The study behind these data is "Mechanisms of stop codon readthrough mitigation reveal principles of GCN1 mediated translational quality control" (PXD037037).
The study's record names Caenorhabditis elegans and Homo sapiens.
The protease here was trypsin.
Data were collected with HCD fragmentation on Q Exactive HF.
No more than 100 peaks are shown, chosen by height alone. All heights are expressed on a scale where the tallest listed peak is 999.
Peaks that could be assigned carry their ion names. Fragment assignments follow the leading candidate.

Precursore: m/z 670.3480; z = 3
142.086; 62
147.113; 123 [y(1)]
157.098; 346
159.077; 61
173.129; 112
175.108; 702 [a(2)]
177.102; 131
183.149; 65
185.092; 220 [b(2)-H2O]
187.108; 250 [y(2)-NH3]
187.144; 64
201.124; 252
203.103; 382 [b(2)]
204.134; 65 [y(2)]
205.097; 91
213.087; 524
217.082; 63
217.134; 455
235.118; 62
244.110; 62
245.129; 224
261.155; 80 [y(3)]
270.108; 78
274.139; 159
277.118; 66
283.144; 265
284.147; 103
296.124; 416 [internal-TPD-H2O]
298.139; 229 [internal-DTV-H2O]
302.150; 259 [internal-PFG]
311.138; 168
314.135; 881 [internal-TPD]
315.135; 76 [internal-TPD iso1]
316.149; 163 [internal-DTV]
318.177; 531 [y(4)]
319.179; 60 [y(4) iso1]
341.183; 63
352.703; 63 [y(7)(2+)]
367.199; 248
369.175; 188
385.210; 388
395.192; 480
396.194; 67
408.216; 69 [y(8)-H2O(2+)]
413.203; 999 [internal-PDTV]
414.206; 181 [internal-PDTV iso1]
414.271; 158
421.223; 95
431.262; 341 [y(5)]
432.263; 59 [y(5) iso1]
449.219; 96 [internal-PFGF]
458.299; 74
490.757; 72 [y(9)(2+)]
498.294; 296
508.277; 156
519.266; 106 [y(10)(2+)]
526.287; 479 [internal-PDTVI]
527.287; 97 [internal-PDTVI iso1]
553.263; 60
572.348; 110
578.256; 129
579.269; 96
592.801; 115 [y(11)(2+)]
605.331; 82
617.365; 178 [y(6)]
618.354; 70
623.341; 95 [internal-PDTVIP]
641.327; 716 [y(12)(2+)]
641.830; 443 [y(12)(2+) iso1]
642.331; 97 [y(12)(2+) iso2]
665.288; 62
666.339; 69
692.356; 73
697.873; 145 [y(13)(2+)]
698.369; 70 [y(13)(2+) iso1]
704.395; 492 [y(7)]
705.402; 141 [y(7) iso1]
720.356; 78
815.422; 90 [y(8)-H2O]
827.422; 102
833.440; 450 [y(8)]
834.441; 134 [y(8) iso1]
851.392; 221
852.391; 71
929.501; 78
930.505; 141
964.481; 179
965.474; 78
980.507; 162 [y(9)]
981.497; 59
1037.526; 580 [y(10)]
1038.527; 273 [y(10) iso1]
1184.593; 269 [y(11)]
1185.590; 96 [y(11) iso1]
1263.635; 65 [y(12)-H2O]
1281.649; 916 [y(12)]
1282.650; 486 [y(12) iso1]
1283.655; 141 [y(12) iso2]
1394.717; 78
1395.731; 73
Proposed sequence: TTPDTVIPFGFESK(cm)IGGGK [leaning, 75%]